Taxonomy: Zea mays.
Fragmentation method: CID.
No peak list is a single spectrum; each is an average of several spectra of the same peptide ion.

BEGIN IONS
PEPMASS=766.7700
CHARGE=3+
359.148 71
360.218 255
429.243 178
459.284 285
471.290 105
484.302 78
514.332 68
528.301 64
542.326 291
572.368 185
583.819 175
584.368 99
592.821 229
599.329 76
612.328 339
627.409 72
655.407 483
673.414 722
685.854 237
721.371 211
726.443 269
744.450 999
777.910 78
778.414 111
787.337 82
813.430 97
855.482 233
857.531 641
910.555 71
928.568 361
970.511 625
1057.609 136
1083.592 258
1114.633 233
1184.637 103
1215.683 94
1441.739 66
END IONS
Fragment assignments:
  744.450 y7
  673.414 y6
  857.531 y8
  970.511 b9
  655.407 b6
  928.568 y9
  542.326 b5
  459.284 y4
  726.443 b7
  1083.592 b10
  360.218 y3
  855.482 b8
  1114.633 y11
  572.368 y5
  429.243 b4
  1057.609 y10
  778.414 y15-H2O²⁺ 13C
  471.290 int PLFI
  1184.637 b11
  584.368 int PLFII
  813.430 y16-H2O²⁺
  1215.683 y12
  777.910 y15-H2O²⁺
  627.409 a6
  910.555 y9-H2O
  359.148 int TGEA
  514.332 a5
  1441.739 b14
Candidates, best first:
- APLFIIAEDITGEALATLVVNK - 0.99
Mods: none | Matched intensity: 83% | Order not fixed by the main ion series: A1-F4, V20-K22